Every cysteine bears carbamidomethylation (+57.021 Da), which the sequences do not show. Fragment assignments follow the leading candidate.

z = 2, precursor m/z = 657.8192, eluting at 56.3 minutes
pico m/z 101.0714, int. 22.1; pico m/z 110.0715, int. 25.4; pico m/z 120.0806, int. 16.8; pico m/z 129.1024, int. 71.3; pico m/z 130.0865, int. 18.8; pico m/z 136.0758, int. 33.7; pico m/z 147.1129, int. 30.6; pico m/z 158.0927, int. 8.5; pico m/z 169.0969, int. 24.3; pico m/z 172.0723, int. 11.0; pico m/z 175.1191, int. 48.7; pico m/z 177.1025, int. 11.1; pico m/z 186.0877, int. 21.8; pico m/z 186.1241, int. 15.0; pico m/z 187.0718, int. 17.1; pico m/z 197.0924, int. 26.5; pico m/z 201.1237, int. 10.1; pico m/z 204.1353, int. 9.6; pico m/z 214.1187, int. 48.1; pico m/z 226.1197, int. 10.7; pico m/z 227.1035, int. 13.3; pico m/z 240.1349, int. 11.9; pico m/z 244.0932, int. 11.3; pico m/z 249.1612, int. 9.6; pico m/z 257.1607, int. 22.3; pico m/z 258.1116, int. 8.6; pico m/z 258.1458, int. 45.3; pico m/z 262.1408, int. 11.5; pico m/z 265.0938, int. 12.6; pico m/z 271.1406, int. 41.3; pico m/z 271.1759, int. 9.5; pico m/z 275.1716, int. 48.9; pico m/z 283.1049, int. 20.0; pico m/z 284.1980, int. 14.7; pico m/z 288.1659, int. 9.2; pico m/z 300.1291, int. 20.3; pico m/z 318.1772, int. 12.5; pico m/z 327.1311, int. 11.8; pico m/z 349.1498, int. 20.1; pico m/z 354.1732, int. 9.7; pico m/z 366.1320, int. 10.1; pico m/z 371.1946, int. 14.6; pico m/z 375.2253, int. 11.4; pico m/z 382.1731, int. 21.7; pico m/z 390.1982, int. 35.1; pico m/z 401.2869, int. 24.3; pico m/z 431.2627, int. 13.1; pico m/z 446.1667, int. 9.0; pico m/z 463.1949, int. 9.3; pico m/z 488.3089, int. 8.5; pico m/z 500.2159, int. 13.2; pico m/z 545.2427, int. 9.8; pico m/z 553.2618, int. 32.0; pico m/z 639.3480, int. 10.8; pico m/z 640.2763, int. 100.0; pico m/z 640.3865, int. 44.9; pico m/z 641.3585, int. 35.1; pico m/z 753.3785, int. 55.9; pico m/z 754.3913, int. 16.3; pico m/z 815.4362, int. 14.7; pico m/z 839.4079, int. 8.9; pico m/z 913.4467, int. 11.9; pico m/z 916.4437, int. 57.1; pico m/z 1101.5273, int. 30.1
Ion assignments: 147.1129 [y1 +K] | 275.1716 [y2 +Q] | 390.1982 [y3 +D] | 553.2618 [y4 +Y] | 753.3785 [y6 +IS] | 916.4437 [y7 +Y] | 1101.5273 [y9 +GQ] | 214.1187 [b2 +VN] | 271.1406 [b3 +G] | 129.1024 [y1-H2O] | 130.0865 [y1-NH3] | 257.1607 [y2-H2O] | 258.1458 [y2-NH3] | 197.0924 [b2-NH3] | 382.1731 [b4-NH3] | 186.1241 [a2] | 300.1291 [int NGQ] | 349.1498 [int GQY] | 366.1320 [int SYD] | 463.1949 [int NGQY] | 101.0714 [Imm-Q] | 136.0758 [Imm-Y]
Top hit: VNGQYISYDQK [0.99]
Modifications: none; Molecular formula: C58H87N15O20; Monoisotopic mass: 1313.6252 Da; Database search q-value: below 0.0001; Order taken from the database: V1-N2, I6-S7

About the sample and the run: Source species: Dreissena rostriformis bugensis. Experimental condition: material: digestive gland. The peptides result from digestion with trypsin. Instrument of acquisition: Q Exactive HF-X.